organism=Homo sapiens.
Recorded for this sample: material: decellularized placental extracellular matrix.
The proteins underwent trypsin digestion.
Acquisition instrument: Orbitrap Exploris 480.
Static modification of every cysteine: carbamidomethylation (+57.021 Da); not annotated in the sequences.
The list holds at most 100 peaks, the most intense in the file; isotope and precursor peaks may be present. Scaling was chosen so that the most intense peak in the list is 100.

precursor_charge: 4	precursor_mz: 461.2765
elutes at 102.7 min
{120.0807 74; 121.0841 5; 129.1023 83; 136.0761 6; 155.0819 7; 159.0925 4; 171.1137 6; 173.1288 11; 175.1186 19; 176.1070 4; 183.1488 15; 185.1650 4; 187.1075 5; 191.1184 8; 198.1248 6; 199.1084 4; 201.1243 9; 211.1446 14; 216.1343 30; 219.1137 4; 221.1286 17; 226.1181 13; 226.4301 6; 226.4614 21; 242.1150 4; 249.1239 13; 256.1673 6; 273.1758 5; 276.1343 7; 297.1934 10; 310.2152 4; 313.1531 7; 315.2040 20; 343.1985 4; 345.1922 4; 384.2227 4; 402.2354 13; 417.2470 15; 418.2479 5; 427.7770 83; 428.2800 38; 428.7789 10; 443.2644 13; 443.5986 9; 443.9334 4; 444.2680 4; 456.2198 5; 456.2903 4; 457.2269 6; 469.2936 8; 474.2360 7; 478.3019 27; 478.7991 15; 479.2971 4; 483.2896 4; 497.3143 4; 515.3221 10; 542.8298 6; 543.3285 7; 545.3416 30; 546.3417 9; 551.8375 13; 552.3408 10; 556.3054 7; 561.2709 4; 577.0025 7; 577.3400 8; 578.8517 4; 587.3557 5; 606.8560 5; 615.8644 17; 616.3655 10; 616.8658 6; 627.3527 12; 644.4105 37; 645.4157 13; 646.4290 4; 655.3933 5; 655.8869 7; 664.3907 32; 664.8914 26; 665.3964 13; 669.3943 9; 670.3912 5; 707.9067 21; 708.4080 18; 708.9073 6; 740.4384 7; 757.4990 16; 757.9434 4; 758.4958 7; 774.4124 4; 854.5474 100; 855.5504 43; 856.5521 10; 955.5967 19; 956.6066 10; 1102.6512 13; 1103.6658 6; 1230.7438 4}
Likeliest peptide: ISKVSPGAFTPLVKLER
Probability: 0.99
Could also be: -
Modifications: none; Explained intensity: 84%; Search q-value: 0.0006; Protein: Decorin (DCN, P07585); Position in protein: 117-133; Precursor neutral mass: 1841.077 Da; Stretches of unproven order: K3-V4, L15-E16
Labelled peaks: 854.5474: y7, 427.7770: y7^2+, 120.0807: immonium F, 855.5504: y7 M+1, 428.2800: y7^2+ M+1, 644.4105: y5, 664.3907: y12^2+, 216.1343: SK internal, 545.3416: y4, 478.3019: y8^2+, 664.8914: y12^2+ M+1, 707.9067: y13^2+, 315.2040: SKV internal, 955.5967: y8, 175.1186: y1, 708.4080: y13^2+ M+1, 615.8644: y11^2+, 221.1286: FT-CO internal, 757.4990: y6, 417.2470: y3, 478.7991: y8^2+ M+1, 183.1488: PL-CO internal, 211.1446: PL internal, 665.3964: y12^2+ M+2, 1102.6512: y9, 249.1239: FT internal, 402.2354: SKVS internal, 551.8375: y9^2+, 645.4157: y5 M+1, 443.2644: y12^3+, 226.1181: PGA internal, 173.1288: a2, 856.5521: y7 M+2, 956.6066: y8 M+1, 297.1934: SKV-H2O internal, 515.3221: b5, 428.7789: y7^2+ M+2, 616.3655: y11^2+ M+1, 552.3408: y9^2+ M+1, 443.5986: y12^3+ M+1, 669.3943: b7, 201.1243: b2, 546.3417: y4 M+1, 577.3400: y16^3+ M+1, 469.2936: y8-H2O^2+, 191.1184: AF-CO internal, 155.0819: PG internal, 543.3285: y9-NH3^2+, 655.8869: y12-NH3^2+, 758.4958: y6 M+1, 474.2360: PGAFT internal, 313.1531: SPGA internal, 740.4384: b8, 577.0025: y16^3+, 276.1343: GAF internal, 616.8658: y11^2+ M+2, 171.1137: TP-CO internal, 708.9073: y13^2+ M+2, 198.1248: SK-H2O internal, 542.8298: y9-H2O^2+, 606.8560: y11-H2O^2+, 187.1075: VS internal, 418.2479: y3 M+1, 273.1758: y4^2+, 121.0841: immonium F M+1, 587.3557: y10^2+, 655.3933: y12-H2O^2+, 310.2152: PLV internal, 242.1150: SPG internal, 199.1084: TP internal, 479.2971: y8^2+ M+2, 497.3143: b5-H2O, 219.1137: AF internal, 444.2680: y12^3+ M+3, 443.9334: y12^3+ M+2